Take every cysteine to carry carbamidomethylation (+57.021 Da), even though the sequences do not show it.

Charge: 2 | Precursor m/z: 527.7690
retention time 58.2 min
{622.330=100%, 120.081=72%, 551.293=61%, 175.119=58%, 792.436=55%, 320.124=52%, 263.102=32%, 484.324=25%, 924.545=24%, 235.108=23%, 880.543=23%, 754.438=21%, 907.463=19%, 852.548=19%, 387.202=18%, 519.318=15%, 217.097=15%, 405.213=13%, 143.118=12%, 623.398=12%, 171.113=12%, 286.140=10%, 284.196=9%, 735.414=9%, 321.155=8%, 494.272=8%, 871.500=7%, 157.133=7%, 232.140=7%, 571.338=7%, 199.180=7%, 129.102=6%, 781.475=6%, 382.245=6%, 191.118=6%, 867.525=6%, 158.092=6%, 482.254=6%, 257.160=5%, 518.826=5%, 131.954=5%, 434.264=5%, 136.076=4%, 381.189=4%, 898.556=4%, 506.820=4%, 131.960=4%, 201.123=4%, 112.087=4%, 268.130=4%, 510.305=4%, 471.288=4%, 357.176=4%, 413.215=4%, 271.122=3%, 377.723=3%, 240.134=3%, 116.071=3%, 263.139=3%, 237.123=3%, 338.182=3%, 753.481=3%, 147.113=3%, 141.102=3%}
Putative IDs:
#1 FDGLAGGVYR, probability 99%
Modified residues: none; Monoisotopic mass: 1053.5243 Da; Share of listed intensity explained: 62%; Bond coverage: 8 of 9; Taxon: Phaffia rhodozyma; Observed mass: 1053.523 Da
What each peak is:
imm R-NH3 112.087
imm F 120.081
imm Y 136.076
int. GL-CO 143.118
y1-NH3 158.092
int. GL 171.113
y1 175.119
a2 235.108
b2 263.102
int. VY 263.139
int. DGL 286.140
b3 320.124
y2-NH3 321.155
y2 338.182
int. DGLA 357.176
y4 494.272
y5 551.293
y6 622.330
y7 735.414
y8 792.436
y9 907.463

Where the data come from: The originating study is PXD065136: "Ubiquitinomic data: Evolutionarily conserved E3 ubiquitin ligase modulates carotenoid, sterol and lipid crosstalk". The sample was obtained from Phaffia rhodozyma. The sample: strain: CBS 6938; genotype: wild type; material: cells; time: 12 h culture; extract: K-ε-GG ubiquitin remnant peptide enrichment. For digestion, trypsin was used. Spectra from Q Exactive HF-X, fragmentation method HCD.